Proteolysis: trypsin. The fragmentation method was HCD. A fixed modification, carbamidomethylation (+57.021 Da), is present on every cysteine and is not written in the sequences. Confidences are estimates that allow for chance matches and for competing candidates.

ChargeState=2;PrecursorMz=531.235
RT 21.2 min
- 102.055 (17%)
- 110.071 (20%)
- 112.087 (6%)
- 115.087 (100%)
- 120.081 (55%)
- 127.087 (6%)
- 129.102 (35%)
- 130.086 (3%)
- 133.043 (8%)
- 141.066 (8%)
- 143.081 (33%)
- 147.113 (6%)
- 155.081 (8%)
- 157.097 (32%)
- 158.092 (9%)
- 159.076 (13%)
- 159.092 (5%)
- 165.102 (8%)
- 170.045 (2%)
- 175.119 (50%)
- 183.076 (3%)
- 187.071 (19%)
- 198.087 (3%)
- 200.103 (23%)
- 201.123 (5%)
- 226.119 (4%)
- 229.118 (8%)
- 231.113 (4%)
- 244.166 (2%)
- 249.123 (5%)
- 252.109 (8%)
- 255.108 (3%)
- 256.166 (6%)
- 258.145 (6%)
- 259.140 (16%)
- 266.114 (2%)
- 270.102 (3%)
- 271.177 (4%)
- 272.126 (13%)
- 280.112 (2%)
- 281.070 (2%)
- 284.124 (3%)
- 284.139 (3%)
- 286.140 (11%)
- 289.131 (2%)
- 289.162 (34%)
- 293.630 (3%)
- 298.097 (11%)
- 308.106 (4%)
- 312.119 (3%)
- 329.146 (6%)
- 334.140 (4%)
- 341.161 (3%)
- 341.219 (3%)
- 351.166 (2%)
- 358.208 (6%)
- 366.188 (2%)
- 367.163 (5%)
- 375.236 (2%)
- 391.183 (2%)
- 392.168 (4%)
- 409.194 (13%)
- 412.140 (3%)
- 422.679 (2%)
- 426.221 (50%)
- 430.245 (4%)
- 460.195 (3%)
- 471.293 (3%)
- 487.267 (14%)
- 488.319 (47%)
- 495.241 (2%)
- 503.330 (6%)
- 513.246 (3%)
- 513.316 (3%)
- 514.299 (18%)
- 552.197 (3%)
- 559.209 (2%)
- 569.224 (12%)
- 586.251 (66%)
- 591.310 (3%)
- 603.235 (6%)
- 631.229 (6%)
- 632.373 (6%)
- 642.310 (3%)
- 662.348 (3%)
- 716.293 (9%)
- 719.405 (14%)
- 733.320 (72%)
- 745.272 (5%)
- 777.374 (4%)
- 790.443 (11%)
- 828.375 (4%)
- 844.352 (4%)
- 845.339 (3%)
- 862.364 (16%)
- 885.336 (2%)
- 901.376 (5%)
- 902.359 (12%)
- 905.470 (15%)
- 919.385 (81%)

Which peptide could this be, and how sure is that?
[Carbamyl]-VGEFCHNR
Match confidence: 0.99

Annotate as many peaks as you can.
115.087 a(1); 919.385 y(7); 733.320 y(5); 586.251 y(4); 120.081 F immonium; 426.221 y(3); 175.119 y(1); 289.162 y(2); 143.081 b(1); 200.103 b(2); 110.071 H immonium; 187.071 internal-GE; 102.055 E immonium; 862.364 y(6); 409.194 y(3)-NH3; 159.076 internal-GE-CO; 902.359 y(7)-NH3; 569.224 y(4)-NH3; 298.097 internal-CH; 158.092 y(1)-NH3; 716.293 y(5)-NH3; 133.043 C(cam) immonium; 252.109 internal-HN; 329.146 b(3); 112.087 R-NH3 immonium; 901.376 y(7)-H2O; 367.163 y(5)++; 334.140 internal-GEF; 308.106 internal-FC; 844.352 y(6)-H2O; 412.140 internal-CHN; 293.630 y(4)++; 270.102 internal-CH-CO; 845.339 y(6)-NH3; 460.195 y(7)++; 422.679 y(6)-H2O++; 280.112 internal-FC-CO; 559.209 internal-FCHN